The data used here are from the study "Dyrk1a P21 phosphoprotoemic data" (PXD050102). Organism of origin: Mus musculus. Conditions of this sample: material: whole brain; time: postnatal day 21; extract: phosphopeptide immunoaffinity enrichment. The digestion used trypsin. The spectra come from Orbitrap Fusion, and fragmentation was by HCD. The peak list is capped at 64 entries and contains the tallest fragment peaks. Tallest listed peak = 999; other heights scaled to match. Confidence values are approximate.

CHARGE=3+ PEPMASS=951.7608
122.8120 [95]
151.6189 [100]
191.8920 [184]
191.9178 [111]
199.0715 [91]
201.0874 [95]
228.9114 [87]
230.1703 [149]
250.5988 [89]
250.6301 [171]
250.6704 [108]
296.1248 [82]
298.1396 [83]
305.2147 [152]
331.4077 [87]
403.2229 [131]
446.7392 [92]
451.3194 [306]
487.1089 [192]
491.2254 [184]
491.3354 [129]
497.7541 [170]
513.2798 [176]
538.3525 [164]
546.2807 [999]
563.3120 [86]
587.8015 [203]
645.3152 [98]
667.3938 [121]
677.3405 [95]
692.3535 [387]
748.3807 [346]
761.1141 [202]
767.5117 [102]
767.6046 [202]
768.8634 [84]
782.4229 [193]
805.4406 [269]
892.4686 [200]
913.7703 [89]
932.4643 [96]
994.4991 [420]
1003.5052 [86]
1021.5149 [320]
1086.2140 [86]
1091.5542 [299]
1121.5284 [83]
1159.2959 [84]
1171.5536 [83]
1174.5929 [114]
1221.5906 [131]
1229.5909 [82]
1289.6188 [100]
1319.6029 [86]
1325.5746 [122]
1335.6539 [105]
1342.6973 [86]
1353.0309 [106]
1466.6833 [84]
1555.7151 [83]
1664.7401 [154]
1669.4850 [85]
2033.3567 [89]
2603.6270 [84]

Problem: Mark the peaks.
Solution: 201.09 (int EA), 305.21 (cleaved tag), 451.32 (y1), 497.75 (y6(2+)), 538.35 (y2), 546.28 (y7(2+)), 563.31 (b3), 587.80 (y8-98(2+)), 645.32 (y9-98(2+)), 667.39 (y3), 692.35 (b4), 782.42 (y4), 805.44 (b5), 892.47 (b6), 994.50 (y6), 1003.51 (b7-18), 1021.51 (b7), 1091.55 (y7), 1174.59 (y8-98), 1221.59 (b9), 1289.62 (y9-98), 1466.68 (b11), 1664.74 (b13-98)

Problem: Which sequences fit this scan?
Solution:
1) (+304.21)-GNSELSEAENMDT(+79.97)PPDDESK(+304.21)	0.99

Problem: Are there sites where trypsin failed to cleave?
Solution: Missed sites: 0.

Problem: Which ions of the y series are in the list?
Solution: y1, y2, y3, y4, y6 and y7.

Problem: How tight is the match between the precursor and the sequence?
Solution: That is an error of +1.7 ppm, since the calculated m/z is 951.7592.

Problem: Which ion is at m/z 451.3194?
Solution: m/z 451.3194 is identified as y1, representing the last residue (K), charge 1+.